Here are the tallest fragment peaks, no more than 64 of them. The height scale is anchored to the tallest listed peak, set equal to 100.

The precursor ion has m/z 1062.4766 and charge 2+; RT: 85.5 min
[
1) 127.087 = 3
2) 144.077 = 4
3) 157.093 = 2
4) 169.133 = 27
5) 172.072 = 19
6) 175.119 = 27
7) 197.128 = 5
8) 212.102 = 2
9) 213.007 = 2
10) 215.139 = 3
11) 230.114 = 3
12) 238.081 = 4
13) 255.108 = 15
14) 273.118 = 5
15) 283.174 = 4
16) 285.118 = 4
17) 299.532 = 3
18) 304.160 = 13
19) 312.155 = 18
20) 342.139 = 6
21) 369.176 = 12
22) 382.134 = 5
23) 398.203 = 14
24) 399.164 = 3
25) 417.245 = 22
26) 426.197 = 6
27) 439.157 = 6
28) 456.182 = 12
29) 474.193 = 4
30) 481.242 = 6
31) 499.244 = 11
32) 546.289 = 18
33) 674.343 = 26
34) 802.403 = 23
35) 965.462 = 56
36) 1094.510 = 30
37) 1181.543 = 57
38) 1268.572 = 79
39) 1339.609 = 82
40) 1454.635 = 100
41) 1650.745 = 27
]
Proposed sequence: [Carbamyl]-QTSGGPVDASSEYQQELER [highly likely]
Mass error: -0.8 ppm | Matched intensity: 90% | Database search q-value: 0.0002 | Taxon: Homo sapiens
Fragment ions:
a1+	144.08
PV-CO internal	169.13
b1+	172.07
y1+	175.12
PV internal	197.13
GGP internal	212.10
b2-H2O+	255.11
b2+	273.12
y2+	304.16
PVD internal	312.16
b3-H2O+	342.14
GPVD internal	369.18
b4-H2O+	399.16
y3+	417.25
b5-H2O+	456.18
b5+	474.19
y4+	546.29
y5+	674.34
y6+	802.40
y7+	965.46
y8+	1094.51
y9+	1181.54
y10+	1268.57
y11+	1339.61
y12+	1454.64
y14+	1650.75

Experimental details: Species: Homo sapiens. Proteins were proteolysed with trypsin. Spectra from Q Exactive.